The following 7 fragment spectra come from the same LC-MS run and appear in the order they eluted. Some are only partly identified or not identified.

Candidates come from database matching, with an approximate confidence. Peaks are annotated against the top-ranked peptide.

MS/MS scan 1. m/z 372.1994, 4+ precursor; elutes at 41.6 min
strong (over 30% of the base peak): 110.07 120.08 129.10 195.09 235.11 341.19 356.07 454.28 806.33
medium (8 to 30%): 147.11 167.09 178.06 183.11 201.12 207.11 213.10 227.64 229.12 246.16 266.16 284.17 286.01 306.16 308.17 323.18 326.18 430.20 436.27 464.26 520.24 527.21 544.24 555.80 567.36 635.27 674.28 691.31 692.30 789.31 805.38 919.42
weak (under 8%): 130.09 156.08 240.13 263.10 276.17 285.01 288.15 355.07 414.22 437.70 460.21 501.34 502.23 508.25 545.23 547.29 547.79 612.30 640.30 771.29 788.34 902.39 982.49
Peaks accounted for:
- H immonium, 110.07
- F immonium, 120.08
- y1-18, 129.10
- y1-17, 130.09
- y1, 147.11
- a2, 201.12
- y4^2+, 227.64
- b2, 229.12
- y2-18, 266.16
- y2, 284.17
- int(LGH), 308.17
- y3-18, 323.18
- y3, 341.19
- int(KEDG), 430.20
- y4-18, 436.27
- y4, 454.28
- b8^2+, 460.21
- int(DFKE), 520.24
- y10-17^2+, 547.29
- y10^2+, 555.80
- y5, 567.36
- b7-17, 788.34
- b7, 805.38
- b8-17, 902.39
- b8, 919.42
- y9, 982.49
Putative IDs: {"IDFKEDGNILGHK": "99%"}

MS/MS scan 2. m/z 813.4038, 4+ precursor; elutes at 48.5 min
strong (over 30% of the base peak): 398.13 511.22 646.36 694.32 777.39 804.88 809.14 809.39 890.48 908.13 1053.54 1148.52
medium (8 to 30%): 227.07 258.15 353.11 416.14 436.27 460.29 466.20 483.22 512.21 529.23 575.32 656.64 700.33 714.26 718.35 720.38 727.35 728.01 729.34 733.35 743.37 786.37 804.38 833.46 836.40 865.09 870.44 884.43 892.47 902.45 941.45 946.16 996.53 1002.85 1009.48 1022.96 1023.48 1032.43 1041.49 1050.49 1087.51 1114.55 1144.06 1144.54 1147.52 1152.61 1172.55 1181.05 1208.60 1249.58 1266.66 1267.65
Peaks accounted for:
- b2-18, 227.07
- y2-17, 258.15
- b4-18, 398.13
- b4, 416.14
- int(LGHK), 436.27
- y3, 460.29
- b5-18, 511.22
- b5-17, 512.21
- b5, 529.23
- y4, 575.32
- y5, 646.36
- b18^3+, 700.33
- b19^3+, 733.35
- y6, 777.39
- precursor-17^4+, 809.14
- precursor-17^4+ isotope, 809.39
- b8, 836.40
- y21^3+, 870.44
- y14^2+, 884.43
- y7, 890.48
- y22^3+, 908.13
- y15^2+, 941.45
- y25^3+, 1002.85
- b18-17^2+, 1041.49
- y8, 1053.54
- y17^2+, 1087.51
- y18^2+, 1144.06
- y9, 1152.61
- b20-17^2+, 1172.55
- b20^2+, 1181.05
- y10, 1266.66
Putative IDs: {"EDGNILGHKLEYNYNSHNVYIMADK[Carbamidomethyl]QK": "75%"}

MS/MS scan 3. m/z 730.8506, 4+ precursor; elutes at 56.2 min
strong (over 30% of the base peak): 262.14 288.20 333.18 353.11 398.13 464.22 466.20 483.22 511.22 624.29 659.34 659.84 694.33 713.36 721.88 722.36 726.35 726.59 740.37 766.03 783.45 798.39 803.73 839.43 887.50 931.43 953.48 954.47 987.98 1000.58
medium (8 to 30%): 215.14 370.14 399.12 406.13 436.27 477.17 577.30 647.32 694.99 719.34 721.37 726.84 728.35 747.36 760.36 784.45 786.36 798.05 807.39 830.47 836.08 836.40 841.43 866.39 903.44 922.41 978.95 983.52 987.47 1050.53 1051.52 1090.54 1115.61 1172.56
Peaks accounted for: nothing assigned
Putative IDs: none found

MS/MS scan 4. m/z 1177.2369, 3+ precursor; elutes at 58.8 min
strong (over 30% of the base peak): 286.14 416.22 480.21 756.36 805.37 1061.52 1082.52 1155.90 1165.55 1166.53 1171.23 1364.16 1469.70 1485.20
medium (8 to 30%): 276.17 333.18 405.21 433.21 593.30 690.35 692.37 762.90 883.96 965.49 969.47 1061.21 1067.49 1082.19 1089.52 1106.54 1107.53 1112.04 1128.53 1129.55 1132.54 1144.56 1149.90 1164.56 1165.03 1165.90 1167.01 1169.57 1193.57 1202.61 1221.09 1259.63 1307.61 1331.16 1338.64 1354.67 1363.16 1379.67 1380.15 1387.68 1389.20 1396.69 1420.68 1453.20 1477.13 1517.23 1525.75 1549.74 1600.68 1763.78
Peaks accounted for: nothing assigned
Putative IDs: no peptide assigned

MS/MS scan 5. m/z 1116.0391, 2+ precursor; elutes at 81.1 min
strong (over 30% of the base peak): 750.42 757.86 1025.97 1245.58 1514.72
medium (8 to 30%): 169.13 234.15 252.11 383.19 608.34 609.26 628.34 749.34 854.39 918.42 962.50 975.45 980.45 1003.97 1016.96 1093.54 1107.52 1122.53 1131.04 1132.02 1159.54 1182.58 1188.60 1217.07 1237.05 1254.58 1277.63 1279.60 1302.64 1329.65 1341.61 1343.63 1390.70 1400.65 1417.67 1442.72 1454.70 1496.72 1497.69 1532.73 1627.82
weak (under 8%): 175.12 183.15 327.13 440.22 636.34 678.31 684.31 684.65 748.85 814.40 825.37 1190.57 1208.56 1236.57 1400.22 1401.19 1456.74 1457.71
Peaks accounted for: nothing assigned
Putative IDs: unknown

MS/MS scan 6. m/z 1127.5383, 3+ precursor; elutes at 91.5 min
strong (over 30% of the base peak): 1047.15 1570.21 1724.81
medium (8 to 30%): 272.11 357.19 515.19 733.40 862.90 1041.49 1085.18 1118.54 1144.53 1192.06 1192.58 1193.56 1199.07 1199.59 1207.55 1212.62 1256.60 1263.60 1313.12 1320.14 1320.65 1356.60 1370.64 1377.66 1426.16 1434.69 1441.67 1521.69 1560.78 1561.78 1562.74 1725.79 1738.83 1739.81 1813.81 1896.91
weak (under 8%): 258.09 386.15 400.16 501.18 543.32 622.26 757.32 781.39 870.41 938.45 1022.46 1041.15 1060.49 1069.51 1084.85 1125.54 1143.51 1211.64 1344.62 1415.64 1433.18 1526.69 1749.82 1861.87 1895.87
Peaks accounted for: nothing assigned
Putative IDs: no peptide assigned

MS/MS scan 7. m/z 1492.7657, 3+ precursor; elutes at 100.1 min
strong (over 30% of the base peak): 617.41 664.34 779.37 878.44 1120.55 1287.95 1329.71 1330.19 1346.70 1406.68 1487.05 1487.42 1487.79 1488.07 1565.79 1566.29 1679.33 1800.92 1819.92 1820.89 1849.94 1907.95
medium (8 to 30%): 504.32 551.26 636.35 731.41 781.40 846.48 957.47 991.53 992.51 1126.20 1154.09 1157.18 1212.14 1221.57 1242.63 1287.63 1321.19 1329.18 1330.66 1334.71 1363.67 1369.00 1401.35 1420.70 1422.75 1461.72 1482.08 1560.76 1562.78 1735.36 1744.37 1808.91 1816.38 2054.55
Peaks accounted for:
- y4, 504.32
- b5, 551.26
- y5, 617.41
- y11-18^2+, 636.35
- b6, 664.34
- b7, 779.37
- y7, 846.48
- b8, 878.44
- b9, 991.53
- b10, 1120.55
- b24^2+, 1329.18
- y24^2+, 1334.71
- y12, 1346.70
- b13, 1420.70
- y13, 1461.72
- b28^2+, 1565.79
- b28^2+ isotope, 1566.29
- b16, 1808.91
- y16, 1819.92
Putative IDs: {"LGEHNIDVLEGNEQFINAAKIITHPNFN[Deamidated]GNTLDNDIMLIK": "85%"}

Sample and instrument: Sample source (organism): Homo sapiens. Recorded for this sample: strain: HEK293T; material: cells; genotype: overexpression of Flag-tagged human RIPK1; treatment: anti-Flag pull-down of Flag-RIPK1; extract: anti-Flag immunoprecipitate, in-gel tryptic digest. The digestion used trypsin. Fragmentation: HCD; instrument: Orbitrap Fusion.